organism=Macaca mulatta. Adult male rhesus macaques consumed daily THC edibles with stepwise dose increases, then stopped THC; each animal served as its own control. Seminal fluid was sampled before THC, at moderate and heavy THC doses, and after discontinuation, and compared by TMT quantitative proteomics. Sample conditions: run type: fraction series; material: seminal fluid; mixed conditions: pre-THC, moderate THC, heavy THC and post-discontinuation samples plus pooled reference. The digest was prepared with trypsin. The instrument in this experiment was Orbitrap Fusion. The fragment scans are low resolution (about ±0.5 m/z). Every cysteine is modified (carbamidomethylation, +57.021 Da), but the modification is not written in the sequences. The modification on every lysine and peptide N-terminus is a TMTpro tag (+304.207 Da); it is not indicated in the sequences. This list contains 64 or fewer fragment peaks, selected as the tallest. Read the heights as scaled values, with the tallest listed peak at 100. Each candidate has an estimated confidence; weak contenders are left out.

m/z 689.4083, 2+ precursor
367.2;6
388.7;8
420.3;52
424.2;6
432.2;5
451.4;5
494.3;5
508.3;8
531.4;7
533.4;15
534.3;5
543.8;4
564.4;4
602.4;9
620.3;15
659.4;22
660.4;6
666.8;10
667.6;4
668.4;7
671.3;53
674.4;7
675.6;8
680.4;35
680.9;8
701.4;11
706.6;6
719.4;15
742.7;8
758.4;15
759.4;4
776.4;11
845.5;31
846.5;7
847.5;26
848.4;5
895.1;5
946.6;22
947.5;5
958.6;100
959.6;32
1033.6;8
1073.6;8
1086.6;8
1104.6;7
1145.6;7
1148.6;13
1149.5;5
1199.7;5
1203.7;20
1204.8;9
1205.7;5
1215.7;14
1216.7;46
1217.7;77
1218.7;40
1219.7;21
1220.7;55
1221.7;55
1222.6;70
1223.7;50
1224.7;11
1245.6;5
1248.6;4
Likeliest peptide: DLSVGAVSAVR - 99%
Mods: only the fixed ones | Calculated monoisotopic mass: 1376.7948 Da
Peaks accounted for: 420.3 b(1)+, 432.2 y(4)+, 531.4 y(5)+, 533.4 b(2)+, 534.3 b(2)+ isotope, 602.4 y(6)+ or b(3)-H2O+, 620.3 b(3)+, 659.4 y(7)+, 660.4 y(7)+ isotope, 680.4 precursor-H2O++, 701.4 b(4)-H2O+, 719.4 b(4)+, 758.4 y(8)+, 759.4 y(8)+ isotope, 776.4 b(5)+, 845.5 y(9)+, 846.5 y(9)+ isotope, 847.5 b(6)+, 848.4 b(6)+ isotope, 946.6 b(7)+, 947.5 b(7)+ isotope, 958.6 y(10)+, 959.6 y(10)+ isotope, 1033.6 b(8)+, 1086.6 b(9)-H2O+, 1104.6 b(9)+, 1203.7 b(10)+, 1204.8 b(10)+ isotope